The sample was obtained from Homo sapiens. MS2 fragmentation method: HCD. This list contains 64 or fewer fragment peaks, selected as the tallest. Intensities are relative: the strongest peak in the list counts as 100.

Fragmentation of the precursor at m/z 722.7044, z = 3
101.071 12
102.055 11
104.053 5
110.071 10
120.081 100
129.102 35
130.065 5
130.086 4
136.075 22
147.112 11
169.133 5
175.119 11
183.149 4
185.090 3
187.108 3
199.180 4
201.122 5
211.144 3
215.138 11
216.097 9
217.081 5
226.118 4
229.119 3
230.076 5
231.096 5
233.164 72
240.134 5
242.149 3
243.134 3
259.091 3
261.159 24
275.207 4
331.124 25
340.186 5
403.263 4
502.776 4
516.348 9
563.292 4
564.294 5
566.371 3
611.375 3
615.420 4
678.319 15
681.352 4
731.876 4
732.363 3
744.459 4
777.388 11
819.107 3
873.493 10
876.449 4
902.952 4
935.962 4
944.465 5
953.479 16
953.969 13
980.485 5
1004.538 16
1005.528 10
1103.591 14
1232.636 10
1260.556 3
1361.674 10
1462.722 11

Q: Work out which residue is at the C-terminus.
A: Lysine, K.

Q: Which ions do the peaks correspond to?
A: 147.11 is y1+ +K | 275.21 is y2+ +K | 403.26 is y3+ +Q | 516.35 is y4+ +L | 615.42 is y5+ +V | 744.46 is y6+ +E | 873.49 is y7+ +E | 1004.54 is y8+ +M | 502.78 is y8++ | 1103.59 is y9+ +V | 1232.64 is y10+ +E | 1361.67 is y11+ +E | 681.35 is y11++ | 1462.72 is y12+ +T | 731.88 is y12++ | 902.95 is y15++ +NDL | 953.48 is y16++ +T | 261.16 is b2+ +FL | 129.10 is y1-H2O+ | 130.09 is y1-NH3+ | 944.47 is y16-H2O++ | 233.16 is a2+ | 201.12 is int(DL-CO) | 215.14 is int(LT) | 216.10 is int(TN) | 229.12 is int(DL) | 230.08 is int(ND) | 231.10 is int(TE) | 242.15 is int(LQ) | 259.09 is int(EE) | 331.12 is int(TND) | 101.07 is Q immonium | 102.06 is E immonium | 104.05 is M immonium | 120.08 is F immonium

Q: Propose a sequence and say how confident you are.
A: FLTNDLTEEVMEEVLQKK
Estimated confidence: near certain, 99%

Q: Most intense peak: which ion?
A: You are looking at F immonium at m/z 120.081, which corresponds to the immonium ion of phenylalanine.

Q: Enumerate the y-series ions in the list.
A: y1, y2, y3, y4, y5, y6, y7, y8, y9, y10, y11, y12, y15 and y16.